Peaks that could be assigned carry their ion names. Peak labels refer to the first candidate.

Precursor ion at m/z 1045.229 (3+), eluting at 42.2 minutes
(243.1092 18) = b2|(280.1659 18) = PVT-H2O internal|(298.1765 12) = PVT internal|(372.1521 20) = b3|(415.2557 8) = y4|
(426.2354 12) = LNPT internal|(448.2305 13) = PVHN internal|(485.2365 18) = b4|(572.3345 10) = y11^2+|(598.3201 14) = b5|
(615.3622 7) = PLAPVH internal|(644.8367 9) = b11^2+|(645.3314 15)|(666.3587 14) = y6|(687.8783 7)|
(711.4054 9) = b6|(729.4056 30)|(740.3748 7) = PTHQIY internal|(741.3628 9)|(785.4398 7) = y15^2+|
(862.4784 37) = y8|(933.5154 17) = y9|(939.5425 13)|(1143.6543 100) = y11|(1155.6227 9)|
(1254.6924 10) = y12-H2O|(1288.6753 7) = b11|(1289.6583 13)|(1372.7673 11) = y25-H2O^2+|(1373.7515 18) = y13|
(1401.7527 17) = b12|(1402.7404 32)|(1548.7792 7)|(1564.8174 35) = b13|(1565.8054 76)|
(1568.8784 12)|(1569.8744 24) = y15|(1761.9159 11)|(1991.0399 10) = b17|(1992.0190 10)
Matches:
* NQELLLNPTHQIYPVTQ[+0.9840]PLAPVHNPISV (toss-up, 55%)
* NQELLLN[+0.9840]PTHQIYPVTQPLAPVHNPISV (long shot, 25%)
* NQELLLNPTHQ[+0.9840]IYPVTQPLAPVHNPISV (long shot, 15%)

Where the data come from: The sample was prepared from Homo sapiens. Experimental condition: material: breast milk. Method used for fragmentation: HCD.